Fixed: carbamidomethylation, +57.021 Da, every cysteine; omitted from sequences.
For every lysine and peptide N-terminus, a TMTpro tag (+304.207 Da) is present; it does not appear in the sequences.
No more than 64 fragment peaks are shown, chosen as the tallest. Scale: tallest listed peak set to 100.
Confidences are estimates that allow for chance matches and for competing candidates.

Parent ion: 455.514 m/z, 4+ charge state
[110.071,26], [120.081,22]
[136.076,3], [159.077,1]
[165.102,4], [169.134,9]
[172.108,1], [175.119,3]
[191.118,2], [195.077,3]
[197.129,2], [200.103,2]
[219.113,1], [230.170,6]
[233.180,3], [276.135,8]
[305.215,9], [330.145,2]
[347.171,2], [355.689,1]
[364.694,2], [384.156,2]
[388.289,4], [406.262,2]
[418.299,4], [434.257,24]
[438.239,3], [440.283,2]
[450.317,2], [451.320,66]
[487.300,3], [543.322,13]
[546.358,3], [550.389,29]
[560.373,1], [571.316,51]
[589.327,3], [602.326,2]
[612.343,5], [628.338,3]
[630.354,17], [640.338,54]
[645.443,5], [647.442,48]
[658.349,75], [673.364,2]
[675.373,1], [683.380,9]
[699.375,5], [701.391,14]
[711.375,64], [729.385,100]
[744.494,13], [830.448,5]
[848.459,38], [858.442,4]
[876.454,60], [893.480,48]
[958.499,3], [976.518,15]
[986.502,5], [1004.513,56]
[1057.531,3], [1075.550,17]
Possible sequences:
#1 EHSAFQAPPVK: 0.99
Calculated mass: 1818.0285 Da
Intensity explained: 86%
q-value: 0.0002
Precursor neutral mass: 1818.027 Da
Explained peaks:
- y1, 451.320
- y2, 550.389
- y3, 647.442
- y4, 744.494
- b1, 434.257
- b2, 571.316
- b3, 658.349
- b4, 729.385
- b5, 876.454
- b6, 1004.513
- b7, 1075.550
- b3-H2O, 640.338
- b4-H2O, 711.375
- b5-H2O, 858.442
- b6-H2O, 986.502
- b7-H2O, 1057.531
- a1, 406.262
- a2, 543.322
- a3, 630.354
- a4, 701.391
- a5, 848.459
- a6, 976.518
- internal SA, 159.077
- internal PV-CO, 169.134
- internal QA-CO, 172.108
- internal AF-CO, 191.118
- internal PV, 197.129
- internal QA, 200.103
- internal AF, 219.113
- internal FQ, 276.135
- internal AFQ, 347.171
- immonium H, 110.071
- immonium F, 120.081
- whole tag, 305.215

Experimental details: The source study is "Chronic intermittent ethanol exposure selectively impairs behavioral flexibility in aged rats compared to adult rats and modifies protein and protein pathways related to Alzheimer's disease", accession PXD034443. Organism of origin: Rattus norvegicus. Conditions of this sample: material: hippocampus; time: young adult (8 weeks old at start); tmt mix: ethanol gavage and water gavage rats; fraction: 3. Cleavage enzyme: trypsin. Data were collected on Q Exactive HF.